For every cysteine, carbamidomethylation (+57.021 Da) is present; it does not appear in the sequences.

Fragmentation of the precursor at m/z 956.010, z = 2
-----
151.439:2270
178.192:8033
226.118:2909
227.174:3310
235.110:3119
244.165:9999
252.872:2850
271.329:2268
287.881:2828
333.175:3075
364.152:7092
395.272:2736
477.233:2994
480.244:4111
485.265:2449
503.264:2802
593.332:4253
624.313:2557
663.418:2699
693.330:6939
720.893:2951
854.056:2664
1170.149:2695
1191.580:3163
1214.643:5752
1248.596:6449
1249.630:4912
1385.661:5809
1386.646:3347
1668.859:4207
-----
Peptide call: LLISVHGGLQNFEMQPK (fairly confident)
Modifications: none
Calculated mass: 1910.0084 Da
From protein: Transient receptor potential cation channel subfamily M member 1 (TRPM1, Q7Z4N2)
Order not fixed by the main ion series: I3-V5, G8-E13, M14-Q15, P16-K17
Matched peaks: 227.17 b2 | 244.17 y2 | 503.26 y4 | 663.42 b6 | 693.33 y12++ | 1191.58 y10 | 1248.60 y11 | 1385.66 y12

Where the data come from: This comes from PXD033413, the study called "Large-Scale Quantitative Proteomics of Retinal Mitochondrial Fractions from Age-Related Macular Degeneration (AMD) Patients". Species: Homo sapiens. The sample: material: retinal pigment epithelium, organelle-enriched fraction; clinical group: no AMD (Minnesota Grading System stage 1). Digestion protease: trypsin. Tandem mass spectra were obtained on Orbitrap Fusion Lumos.